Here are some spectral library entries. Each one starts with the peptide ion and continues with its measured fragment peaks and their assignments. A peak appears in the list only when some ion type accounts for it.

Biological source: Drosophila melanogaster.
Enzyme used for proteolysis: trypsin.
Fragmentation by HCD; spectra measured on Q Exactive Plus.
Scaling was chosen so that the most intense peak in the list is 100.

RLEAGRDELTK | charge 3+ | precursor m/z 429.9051
129.102 | 100.0 = y1-H2O
130.086 | 53.0 = y1-NH3
147.113 | 66.9 = y1
248.160 | 15.3 = y2
399.234 | 12.6 = b3
399.715 | 19.8 = b7²⁺
423.902 | 32.0 = precursor-H2O³⁺
445.241 | 12.6 = y8²⁺
464.236 | 63.8 = b8²⁺
520.778 | 47.0 = b9²⁺
557.305 | 37.5 = y10-H2O²⁺
562.297 | 35.4 = b10-H2O²⁺
571.302 | 76.0 = b10²⁺
P(correct): 99%

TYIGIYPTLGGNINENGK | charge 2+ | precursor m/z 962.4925
136.076 | 9.8 = immonium Y
237.123 | 18.8 = a2
265.118 | 29.1 = b2
284.197 | 6.0 = int(IGI)
318.177 | 4.7 = y3
334.176 | 5.7 = int(YIG)
378.203 | 5.5 = b3
417.213 | 17.2 = b4-H2O
435.224 | 30.8 = b4
447.261 | 5.1 = int(YIGI)
520.314 | 10.6 = a5
530.298 | 11.8 = b5-H2O
548.308 | 12.3 = b5
561.263 | 9.3 = y5
607.313 | 13.9 = y12²⁺
683.381 | 6.2 = a6
688.844 | 12.0 = y13²⁺
693.361 | 7.4 = b6-H2O
711.372 | 5.3 = b6
845.411 | 5.0 = y8
902.432 | 24.4 = y9
1015.517 | 9.0 = y10
1116.568 | 6.6 = y11
1195.607 | 5.6 = y12-H2O
1196.595 | 10.3 = y12-NH3
1213.617 | 100.0 = y12
1359.659 | 5.7 = y13-NH3
1376.682 | 44.1 = y13
1546.788 | 12.5 = y15
P(correct): 99%

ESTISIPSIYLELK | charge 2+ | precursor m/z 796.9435
129.102 | 9.6 = y1-H2O
136.076 | 8.0 = immonium Y
147.113 | 5.5 = y1
183.113 | 4.2 = int(IS-H2O)
187.144 | 6.7 = int(TI-CO)
199.072 | 7.8 = b2-H2O
201.123 | 6.0 = int(IS)
215.139 | 4.9 = int(TI)
300.119 | 27.6 = b3-H2O
318.130 | 11.3 = b3
385.208 | 8.4 = int(SIPS)
389.240 | 4.1 = y3
413.204 | 10.4 = b4-H2O
500.235 | 11.6 = b5-H2O
665.386 | 6.9 = y5
703.367 | 11.6 = int(PSIYLE)
962.556 | 100.0 = y8
1075.640 | 11.5 = y9
1162.672 | 36.4 = y10
1275.762 | 6.1 = y11
P(correct): 99%

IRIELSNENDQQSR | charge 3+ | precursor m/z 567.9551
175.119 | 45.5 = y1
202.082 | 10.8 = int(SN)
226.082 | 14.9 = int(NE-H2O)
244.093 | 20.8 = int(NE)
253.166 | 16.7 = b2-NH3
262.151 | 55.0 = y2
270.193 | 15.5 = b2
390.210 | 53.6 = y3
478.264 | 23.4 = b8²⁺
501.242 | 15.7 = y4-NH3
512.319 | 81.6 = b4
518.269 | 55.7 = y4
562.281 | 11.3 = precursor-NH3³⁺
597.409 | 11.8 = a5
616.269 | 12.3 = y5-NH3
625.404 | 83.2 = b5
633.296 | 65.0 = y5
694.425 | 34.7 = b6-H2O
712.436 | 53.6 = b6
730.313 | 21.8 = y6-NH3
747.338 | 100.0 = y6
826.477 | 69.8 = b7
859.355 | 13.9 = y7-NH3
876.381 | 22.6 = y7
955.519 | 30.2 = b8
P(correct): 99%